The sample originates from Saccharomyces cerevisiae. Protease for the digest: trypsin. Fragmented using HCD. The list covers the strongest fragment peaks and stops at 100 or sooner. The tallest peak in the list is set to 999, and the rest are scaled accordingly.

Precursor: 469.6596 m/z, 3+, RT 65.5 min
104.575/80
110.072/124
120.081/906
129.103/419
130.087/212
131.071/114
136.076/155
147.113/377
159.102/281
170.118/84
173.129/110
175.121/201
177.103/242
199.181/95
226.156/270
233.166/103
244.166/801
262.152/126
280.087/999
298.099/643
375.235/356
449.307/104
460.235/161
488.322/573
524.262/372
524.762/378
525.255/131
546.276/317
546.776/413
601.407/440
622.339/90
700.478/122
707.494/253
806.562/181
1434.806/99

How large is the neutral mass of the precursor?
From (m/z − 1.00728) × 3 we get 1405.957 Da.

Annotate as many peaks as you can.
y(1)	175.121
y(2)	262.152
y(3)	375.235
y(4)	488.322
y(5)	601.407
y(6)	700.478
b(6)	707.494
b(7)	806.562

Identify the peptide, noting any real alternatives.
* KVRPLLVLLLSR | 0.99

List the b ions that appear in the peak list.
b6 and b7.